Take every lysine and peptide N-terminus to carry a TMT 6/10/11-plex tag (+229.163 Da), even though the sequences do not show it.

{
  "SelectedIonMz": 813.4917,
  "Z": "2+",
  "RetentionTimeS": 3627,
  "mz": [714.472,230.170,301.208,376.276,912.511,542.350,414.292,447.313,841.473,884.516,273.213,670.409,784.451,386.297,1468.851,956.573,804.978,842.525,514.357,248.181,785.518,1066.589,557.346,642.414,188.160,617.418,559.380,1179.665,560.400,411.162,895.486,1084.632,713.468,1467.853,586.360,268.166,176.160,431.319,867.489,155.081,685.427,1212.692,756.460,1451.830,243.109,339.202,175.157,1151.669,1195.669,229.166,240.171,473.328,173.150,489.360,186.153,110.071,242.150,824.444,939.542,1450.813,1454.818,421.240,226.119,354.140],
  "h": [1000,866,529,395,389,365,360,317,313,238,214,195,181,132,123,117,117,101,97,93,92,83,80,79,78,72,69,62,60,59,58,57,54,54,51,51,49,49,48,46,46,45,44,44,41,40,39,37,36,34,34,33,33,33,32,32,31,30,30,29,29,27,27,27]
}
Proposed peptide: ALQQNGAPGIAK
Confidence: very strong
Mods: only the fixed ones
Molecular formula: C66[13C]8H126N18[15N]2O20
Monoisotopic mass: 1624.9666 Da
Precursor error: +1.4 ppm
Bond coverage: 11 of 11
From protein: Very long chain fatty acid elongase 1 (ELOVL1, Q9BW60)
Location: 264-275
Species: Homo sapiens
Measured neutral mass: 1624.969 Da
Residues the ladder does not order: none
Fragment matches: 155.08 [int PG] | 226.12 [int GAP] | 230.17 [whole tag] | 242.15 [int LQ] | 243.11 [int QN] | 268.17 [int PGI] | 273.21 [a1] | 301.21 [b1] | 339.20 [int APGI] | 376.28 [y1] | 386.30 [a2] | 414.29 [b2] | 447.31 [y2] | 514.36 [a3] | 542.35 [b3] | 560.40 [y3] | 617.42 [y4] | 642.41 [a4] | 670.41 [b4] | 714.47 [y5] | 756.46 [a5] | 784.45 [b5] | 804.98 [precursor-NH3++] | 824.44 [b6-NH3] | 841.47 [b6] | 842.53 [y7] | 884.52 [a7] | 895.49 [b7-NH3] | 912.51 [b7] | 939.54 [y8-NH3] | 956.57 [y8] | 1066.59 [b9] | 1084.63 [y9] | 1151.67 [a10] | 1179.67 [b10] | 1195.67 [y10-NH3] | 1212.69 [y10]

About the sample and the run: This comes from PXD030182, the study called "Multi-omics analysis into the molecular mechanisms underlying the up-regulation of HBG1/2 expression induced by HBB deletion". Sampled organism(s): Homo sapiens. Conditions of this sample: strain: HUDEP2; material: cells; mixed conditions: wild type and HBB knockout. The digest was prepared with trypsin. Recorded with HCD fragmentation (instrument: LTQ Orbitrap).